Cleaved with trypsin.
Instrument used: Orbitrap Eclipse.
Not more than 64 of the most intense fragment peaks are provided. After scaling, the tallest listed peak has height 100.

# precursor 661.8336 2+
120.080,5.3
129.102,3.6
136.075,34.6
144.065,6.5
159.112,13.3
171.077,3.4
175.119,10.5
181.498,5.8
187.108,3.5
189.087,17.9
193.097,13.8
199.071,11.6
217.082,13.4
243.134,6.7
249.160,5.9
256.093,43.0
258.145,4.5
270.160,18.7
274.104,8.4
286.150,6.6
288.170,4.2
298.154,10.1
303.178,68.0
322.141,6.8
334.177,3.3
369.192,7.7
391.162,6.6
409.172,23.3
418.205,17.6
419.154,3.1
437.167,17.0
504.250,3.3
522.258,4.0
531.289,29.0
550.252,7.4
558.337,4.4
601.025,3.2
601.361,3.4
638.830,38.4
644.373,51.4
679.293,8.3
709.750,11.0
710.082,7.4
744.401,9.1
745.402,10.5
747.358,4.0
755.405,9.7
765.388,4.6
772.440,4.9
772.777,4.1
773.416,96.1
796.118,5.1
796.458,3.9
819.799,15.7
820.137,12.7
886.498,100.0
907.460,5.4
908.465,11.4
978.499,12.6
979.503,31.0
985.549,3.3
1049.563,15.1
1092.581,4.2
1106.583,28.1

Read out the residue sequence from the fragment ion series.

Precursor (2+) at m/z 661.8336: neutral mass 1321.653 Da.

y series, read from the C-terminus, beginning at water plus a proton (19.018):
y1 175.119: +156.101 = R
y2 303.178: +128.059 = Q
y3 418.205: +115.027 = D
y4 531.289: +113.084 = L/I
y5 644.373: +113.084 = L/I
y6 773.416: +129.043 = E
y7 886.498: +113.082 = L/I
y8 1049.563: +163.065 = Y
y9 1106.583: +57.020 = G
Subtracting the last y ion from MH+: 216.08 = a gap, perhaps D + T, or E + S

Beginning at a proton (1.007), read the b ions from the N-terminus:
b2 217.082: +216.075 = a gap, perhaps D + T, or E + S
b3 274.104: +57.022 = G
b4 437.167: +163.063 = Y
b5 550.252: +113.085 = L/I
b6 679.293: +129.041 = E

Partial sequence: <216.075>GYLELLDQR. L stands for leucine or isoleucine, which have the same mass.

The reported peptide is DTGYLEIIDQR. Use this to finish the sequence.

216.075 = DT (calculated 216.075)
The peptide's calculated mass is 1321.651 Da.

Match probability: 0.99
Identified fragments: 136.08 (Imm-Y), 175.12 (y1), 189.09 (a2), 199.07 (b2-H2O), 217.08 (b2), 243.13 (internal LE), 256.09 (b3-H2O), 274.10 (b3), 286.15 (y2-NH3), 303.18 (y2), 322.14 (internal TGY), 334.18 (internal GYL), 409.17 (a4), 418.21 (y3), 419.15 (b4-H2O), 437.17 (b4), 522.26 (a5), 531.29 (y4), 550.25 (b5), 644.37 (y5), 679.29 (b6), 755.41 (y6-H2O), 773.42 (y6), 886.50 (y7), 1049.56 (y8), 1106.58 (y9)